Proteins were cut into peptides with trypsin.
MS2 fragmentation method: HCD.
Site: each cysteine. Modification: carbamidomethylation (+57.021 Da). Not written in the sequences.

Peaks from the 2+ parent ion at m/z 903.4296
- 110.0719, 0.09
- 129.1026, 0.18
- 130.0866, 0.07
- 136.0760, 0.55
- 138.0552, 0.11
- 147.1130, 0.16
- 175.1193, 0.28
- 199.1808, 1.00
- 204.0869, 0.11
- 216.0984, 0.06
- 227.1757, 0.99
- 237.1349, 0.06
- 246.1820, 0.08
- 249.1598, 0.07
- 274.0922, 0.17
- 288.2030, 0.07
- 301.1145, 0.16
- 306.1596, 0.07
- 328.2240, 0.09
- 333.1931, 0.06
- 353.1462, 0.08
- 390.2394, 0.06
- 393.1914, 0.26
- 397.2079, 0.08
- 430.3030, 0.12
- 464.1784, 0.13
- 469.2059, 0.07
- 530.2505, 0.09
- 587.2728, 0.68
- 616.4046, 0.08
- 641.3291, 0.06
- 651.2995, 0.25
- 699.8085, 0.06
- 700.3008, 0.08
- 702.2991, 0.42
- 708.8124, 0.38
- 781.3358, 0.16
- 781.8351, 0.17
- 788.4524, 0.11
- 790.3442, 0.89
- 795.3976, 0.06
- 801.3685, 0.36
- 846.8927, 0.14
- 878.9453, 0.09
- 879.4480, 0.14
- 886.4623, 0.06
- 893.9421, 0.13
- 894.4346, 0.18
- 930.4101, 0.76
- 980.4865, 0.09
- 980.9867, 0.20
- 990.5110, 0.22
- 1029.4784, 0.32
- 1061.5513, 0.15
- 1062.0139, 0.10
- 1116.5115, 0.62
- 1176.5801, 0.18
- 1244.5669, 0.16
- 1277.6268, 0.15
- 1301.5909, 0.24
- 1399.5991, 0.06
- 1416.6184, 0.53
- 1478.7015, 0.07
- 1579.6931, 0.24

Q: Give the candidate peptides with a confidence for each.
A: ILYN[Deamidated]GQSVEVDGHSMR
Posterior probability: 0.99

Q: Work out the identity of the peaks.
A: y1 (175.12) | y2 (306.16) | y3 (393.19) | y4 (530.25) | y5 (587.27) | y6 (702.30) | y7 (801.37) | y8 (930.41) | y9 (1029.48) | y10 (1116.51) | y11 (1244.57) | y12 (1301.59) | y12++ (651.30) | y13 (1416.62) | y13++ (708.81) | y14 (1579.69) | y14++ (790.34) | y15++ (846.89) | b2 (227.18) | b3 (390.24) | y13-NH3 (1399.60) | y13-H2O++ (699.81) | y13-NH3++ (700.30) | y14-H2O++ (781.34) | y14-NH3++ (781.84) | a2 (199.18) | int. QS (216.10) | int. N[Deamidated]GQ (301.11) | int. YN[Deamidated]GQ (464.18) | imm. H (110.07) | imm. Y (136.08)

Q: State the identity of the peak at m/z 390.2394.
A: The ion observed at m/z 390.2394 is b3. It represents the first 3 residues (ILY), charge 1+.

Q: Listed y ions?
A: y1, y2, y3, y4, y5, y6, y7, y8, y9, y10, y11, y12, y13, y14 and y15.

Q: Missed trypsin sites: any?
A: It has none.